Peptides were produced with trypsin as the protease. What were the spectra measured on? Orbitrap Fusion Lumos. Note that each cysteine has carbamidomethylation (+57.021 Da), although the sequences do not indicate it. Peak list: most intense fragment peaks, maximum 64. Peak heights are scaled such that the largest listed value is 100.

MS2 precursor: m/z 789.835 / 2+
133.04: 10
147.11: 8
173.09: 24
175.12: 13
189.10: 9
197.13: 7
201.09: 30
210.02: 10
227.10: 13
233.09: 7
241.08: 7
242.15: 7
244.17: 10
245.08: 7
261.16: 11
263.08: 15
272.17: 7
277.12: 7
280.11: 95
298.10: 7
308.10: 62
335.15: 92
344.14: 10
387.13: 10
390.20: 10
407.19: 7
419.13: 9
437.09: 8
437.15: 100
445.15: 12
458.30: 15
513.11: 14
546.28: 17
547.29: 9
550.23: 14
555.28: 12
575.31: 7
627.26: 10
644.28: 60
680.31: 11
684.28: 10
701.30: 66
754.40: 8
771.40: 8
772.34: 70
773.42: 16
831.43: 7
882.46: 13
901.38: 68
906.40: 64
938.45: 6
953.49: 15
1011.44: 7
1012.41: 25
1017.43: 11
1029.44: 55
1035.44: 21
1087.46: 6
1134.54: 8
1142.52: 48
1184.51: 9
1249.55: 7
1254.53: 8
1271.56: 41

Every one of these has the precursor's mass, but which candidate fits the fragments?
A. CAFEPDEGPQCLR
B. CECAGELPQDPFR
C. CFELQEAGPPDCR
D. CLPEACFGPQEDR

Option C: CFELQEAGPPDCR. For the b and y ions, the match counts are 1 for A, 1 for B, 12 for C and 1 for D.

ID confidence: 99%
Assignments: a1 133.04, internal EA-CO 173.09, y1 175.12, internal EA 201.09, internal LQ 242.15, internal FE 277.12, a2 280.11, b2 308.10, y2 335.15, internal FEL 390.20, b3-H2O 419.13, b3 437.15, b4 550.23, y5-NH3 627.26, y5 644.28, y6-NH3 684.28, y6 701.30, y7 772.34, y8 901.38, y9-NH3 1012.41, y9 1029.44, y10 1142.52, y11-NH3 1254.53, y11 1271.56